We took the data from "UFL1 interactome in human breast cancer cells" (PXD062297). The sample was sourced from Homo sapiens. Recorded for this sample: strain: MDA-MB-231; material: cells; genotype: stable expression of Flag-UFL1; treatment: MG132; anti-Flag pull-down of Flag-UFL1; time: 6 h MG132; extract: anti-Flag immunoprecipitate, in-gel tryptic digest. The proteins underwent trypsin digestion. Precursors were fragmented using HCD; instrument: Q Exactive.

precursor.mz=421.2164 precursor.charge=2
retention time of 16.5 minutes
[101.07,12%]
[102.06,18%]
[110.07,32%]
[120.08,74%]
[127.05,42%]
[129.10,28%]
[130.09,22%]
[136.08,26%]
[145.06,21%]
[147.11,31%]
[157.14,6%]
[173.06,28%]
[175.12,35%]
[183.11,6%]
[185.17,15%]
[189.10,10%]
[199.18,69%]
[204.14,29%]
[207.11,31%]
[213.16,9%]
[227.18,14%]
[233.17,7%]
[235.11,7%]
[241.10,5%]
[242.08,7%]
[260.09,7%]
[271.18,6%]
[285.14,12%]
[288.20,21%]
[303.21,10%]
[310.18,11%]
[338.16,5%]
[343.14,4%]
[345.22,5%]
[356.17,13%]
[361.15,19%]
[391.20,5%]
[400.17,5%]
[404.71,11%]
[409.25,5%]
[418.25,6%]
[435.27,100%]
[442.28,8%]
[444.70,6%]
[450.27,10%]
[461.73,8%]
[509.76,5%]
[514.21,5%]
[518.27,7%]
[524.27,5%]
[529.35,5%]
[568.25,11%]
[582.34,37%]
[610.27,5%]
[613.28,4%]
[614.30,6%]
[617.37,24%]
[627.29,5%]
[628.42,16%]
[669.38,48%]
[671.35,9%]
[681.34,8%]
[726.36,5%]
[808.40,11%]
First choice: GDSFFIR
Confidence: 98%
Mods: none
Calculated monoisotopic mass: 840.4130 Da
Share of listed intensity explained: 36%
Bond coverage: 5 of 6
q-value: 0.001
Organism: Homo sapiens
Neutral mass: 840.418 Da
Marked peaks: Imm-F at 120.08, a(2) at 145.06, b(2) at 173.06, y(1) at 175.12, b(3)-H2O at 242.08, b(3) at 260.09, y(2)-NH3 at 271.18, y(2) at 288.20, y(3)-NH3 at 418.25, y(3) at 435.27, y(4) at 582.34, y(5) at 669.38
Probable co-eluting peptide: AFHPDLEFVGK, 3+, precursor 420.55. Ions: y(1) at 147.11, y(2) at 204.14, y(3) at 303.21, b(3) at 356.17, y(4) at 450.27, b(5) at 568.25, b(6) at 681.34